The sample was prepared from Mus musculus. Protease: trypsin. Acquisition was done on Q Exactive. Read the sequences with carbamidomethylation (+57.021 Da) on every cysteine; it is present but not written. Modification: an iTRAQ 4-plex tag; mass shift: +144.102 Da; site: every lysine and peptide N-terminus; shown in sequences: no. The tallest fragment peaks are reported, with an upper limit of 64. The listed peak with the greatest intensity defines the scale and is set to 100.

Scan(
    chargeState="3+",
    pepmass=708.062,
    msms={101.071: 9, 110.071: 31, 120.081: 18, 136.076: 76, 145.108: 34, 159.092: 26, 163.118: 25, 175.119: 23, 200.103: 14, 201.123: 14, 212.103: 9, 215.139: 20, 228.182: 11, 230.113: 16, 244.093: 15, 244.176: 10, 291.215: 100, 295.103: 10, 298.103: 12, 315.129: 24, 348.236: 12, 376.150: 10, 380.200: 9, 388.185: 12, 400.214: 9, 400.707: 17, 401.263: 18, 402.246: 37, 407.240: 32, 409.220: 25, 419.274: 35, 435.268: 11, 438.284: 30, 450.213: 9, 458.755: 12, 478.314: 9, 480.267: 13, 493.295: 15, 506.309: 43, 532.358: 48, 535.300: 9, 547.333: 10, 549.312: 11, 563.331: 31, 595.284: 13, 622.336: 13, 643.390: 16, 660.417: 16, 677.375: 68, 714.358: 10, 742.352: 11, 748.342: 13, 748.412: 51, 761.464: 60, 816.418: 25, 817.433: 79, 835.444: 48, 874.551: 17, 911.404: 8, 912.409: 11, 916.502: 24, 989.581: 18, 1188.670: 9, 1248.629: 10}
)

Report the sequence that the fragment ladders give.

The precursor at m/z 708.062, charge 3+, has a neutral mass of 2121.164 Da.

y ladder (C-terminus first), start = water + proton (19.018):
y1 291.215: +272.197 = K(+144.10)
y2 419.274: +128.059 = Q
y3 532.358: +113.084 = L/I
y4 660.417: +128.059 = Q
y5 761.464: +101.047 = T
y6 874.551: +113.087 = L/I
y7 989.581: +115.030 = D
y9 1188.670: +199.089 = maybe A + Q; order not shown
Step from the last y ion to MH+: 933.50 = an unresolved gap

The b-ion series, read from the N-terminus, with a start of 1.007 (one proton):
b1 244.176: +243.169 = V with the terminal +144.10
b2 407.240: +163.064 = Y
b3 506.309: +99.069 = V
b4 563.331: +57.022 = G
b5 677.375: +114.044 = N
b6 748.412: +71.037 = A
b7 835.444: +87.032 = S
b ion 1248.629: +413.185 = an unresolved gap

b 835.444 plus y 1188.670 differs from the neutral mass plus two protons by 99.06 = V

Combined: VYVGNASV[gap 199.089]DLTQLQK. These steps give only the mass of each gap. Each L may be isoleucine.

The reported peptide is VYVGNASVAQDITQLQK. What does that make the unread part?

AQ weighs 199.096, for the gap of 199.089.
The peptide's calculated mass is 2121.167 Da.

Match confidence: 0.99
Marked peaks: 101.071 -> immonium Q, 136.076 -> immonium Y, 145.108 -> tag ion, 200.103 -> AQ internal, 212.103 -> TQ-H2O internal, 215.139 -> IT internal, 230.113 -> TQ internal, 244.093 -> QD internal, 244.176 -> b1, 291.215 -> y1, 315.129 -> AQD internal, 401.263 -> y2-H2O, 402.246 -> y2-NH3, 407.240 -> b2, 419.274 -> y2, 478.314 -> a3, 506.309 -> b3, 532.358 -> y3, 563.331 -> b4, 643.390 -> y4-NH3, 660.417 -> y4, 677.375 -> b5, 748.412 -> b6, 761.464 -> y5, 817.433 -> b7-H2O, 835.444 -> b7, 874.551 -> y6, 916.502 -> b8-H2O, 989.581 -> y7, 1188.670 -> y9, 1248.629 -> b11